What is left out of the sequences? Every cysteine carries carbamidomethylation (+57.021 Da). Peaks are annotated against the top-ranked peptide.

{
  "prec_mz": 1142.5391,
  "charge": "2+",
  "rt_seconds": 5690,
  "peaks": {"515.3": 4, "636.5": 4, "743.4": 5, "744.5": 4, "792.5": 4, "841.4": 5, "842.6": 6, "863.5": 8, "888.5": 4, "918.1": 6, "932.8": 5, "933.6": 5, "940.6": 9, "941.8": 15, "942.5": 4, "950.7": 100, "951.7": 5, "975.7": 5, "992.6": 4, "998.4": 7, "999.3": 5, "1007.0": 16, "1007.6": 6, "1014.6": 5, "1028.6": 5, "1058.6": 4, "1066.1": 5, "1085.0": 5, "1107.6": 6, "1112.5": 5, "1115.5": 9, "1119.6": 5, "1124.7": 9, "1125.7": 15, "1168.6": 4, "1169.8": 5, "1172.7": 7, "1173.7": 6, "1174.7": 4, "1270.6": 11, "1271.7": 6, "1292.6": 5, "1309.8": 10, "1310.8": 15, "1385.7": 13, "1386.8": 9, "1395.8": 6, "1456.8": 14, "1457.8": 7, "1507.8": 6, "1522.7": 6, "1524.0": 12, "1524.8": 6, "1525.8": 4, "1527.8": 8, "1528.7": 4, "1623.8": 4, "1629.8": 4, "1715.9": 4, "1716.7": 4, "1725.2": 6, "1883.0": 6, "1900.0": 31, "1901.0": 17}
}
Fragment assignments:
| m/z | ion |
|---|---|
| 636.5 | y5 |
| 863.5 | y7 |
| 992.6 | y8 |
| 1107.6 | y9 |
| 1270.6 | y10 |
| 1385.7 | y11 |
| 1456.8 | y12 |
| 1527.8 | y13 |
| 1715.9 | y15 |
| 1900.0 | y17 |
| 950.7 | y17^2+ |
| 1007.0 | y18^2+ |
| 1014.6 | b11 |
| 1292.6 | b13 |
| 1883.0 | y17-NH3 |
| 941.8 | y17-H2O^2+ |
| 1507.8 | a15 |
| 1271.7 | y10 iso1 |
| 1386.8 | y11 iso1 |
| 1457.8 | y12 iso1 |
| 1528.7 | y13 iso1 |
| 1716.7 | y15 iso1 |
| 1901.0 | y17 iso1 |
Ranked matches:
1) SALLPSSTAADYDENLNNNFK - 0.99
Modified residues: none | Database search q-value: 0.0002 | Protein match: CamS sex pheromone cAM373 (camS, A0A0H3KHJ9) | Protein's organism: Staphylococcus aureus | Neutral mass: 2283.064 Da | Residues the ladder does not order: S1-L3, P5-S6, S7-T8, N15-L16, N17-K21

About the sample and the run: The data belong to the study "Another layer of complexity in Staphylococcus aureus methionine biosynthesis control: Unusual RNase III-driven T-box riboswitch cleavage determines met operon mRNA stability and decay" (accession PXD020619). The sample originates from Staphylococcus aureus subsp. aureus str. Newman. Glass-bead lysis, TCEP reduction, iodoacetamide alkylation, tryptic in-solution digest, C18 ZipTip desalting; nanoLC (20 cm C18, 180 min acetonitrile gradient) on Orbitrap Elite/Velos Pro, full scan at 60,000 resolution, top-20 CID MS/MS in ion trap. For digestion, trypsin was used. The peptide ions were fragmented by CID. Fragment tolerance: 0.5 m/z.